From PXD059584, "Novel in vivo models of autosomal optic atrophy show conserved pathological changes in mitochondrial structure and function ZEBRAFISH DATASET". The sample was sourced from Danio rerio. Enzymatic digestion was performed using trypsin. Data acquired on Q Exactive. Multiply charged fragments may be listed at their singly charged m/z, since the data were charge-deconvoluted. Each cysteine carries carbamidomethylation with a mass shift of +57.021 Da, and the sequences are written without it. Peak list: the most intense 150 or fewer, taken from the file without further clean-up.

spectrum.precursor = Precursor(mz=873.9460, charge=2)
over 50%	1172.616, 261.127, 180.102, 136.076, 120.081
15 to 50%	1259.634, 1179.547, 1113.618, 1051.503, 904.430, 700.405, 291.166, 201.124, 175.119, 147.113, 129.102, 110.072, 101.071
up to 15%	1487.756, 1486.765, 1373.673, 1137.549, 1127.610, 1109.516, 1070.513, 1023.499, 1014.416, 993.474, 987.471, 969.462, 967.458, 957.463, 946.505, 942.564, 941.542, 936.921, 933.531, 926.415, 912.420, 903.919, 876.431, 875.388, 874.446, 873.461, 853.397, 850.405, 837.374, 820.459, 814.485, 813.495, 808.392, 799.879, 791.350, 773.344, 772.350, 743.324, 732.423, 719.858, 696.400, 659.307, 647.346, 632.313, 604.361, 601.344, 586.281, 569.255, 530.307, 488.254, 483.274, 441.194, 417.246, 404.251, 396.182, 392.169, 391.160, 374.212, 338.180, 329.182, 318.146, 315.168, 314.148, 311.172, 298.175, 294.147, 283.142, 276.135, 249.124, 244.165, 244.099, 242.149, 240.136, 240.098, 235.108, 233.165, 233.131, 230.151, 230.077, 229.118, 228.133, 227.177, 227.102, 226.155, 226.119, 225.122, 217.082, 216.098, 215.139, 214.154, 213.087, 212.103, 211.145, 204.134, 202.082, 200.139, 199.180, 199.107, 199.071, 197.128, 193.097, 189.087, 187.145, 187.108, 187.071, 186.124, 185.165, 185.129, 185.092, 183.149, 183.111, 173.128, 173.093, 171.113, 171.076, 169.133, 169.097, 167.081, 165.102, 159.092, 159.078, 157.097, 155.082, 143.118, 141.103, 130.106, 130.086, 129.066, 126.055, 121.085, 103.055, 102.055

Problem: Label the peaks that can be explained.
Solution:
  147.113 y1 +K
  204.134 y2 +G
  291.166 y3 +S
  404.251 y4 +I
  604.361 y6 +SL
  732.423 y7 +Q
  1172.616 y11
  1486.765 y14 +LNS
  261.127 b2 +IM[+15.9949]
  374.212 b3 +L
  488.254 b4 +N
  129.102 y1-H2O
  130.086 y1-NH3
  186.124 y2-H2O
  187.108 y2-NH3
  197.128 b2-CH4SO
  233.131 a2
  311.172 internal QSL-H2O
  315.168 internal LNS
  329.182 internal QSL
  441.194 internal PEDV
  569.255 internal PEDVQ
  101.071 Q immonium
  102.055 E immonium
  130.106 y1-H2O 13C
  1487.756 y14 13C

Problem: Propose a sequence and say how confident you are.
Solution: IM[+15.9949]LNSPEDVQSLISGK
P(correct): 90%

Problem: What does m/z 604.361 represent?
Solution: You are looking at y6 at m/z 604.361, which corresponds to the last 6 residues (SLISGK), charge 1+.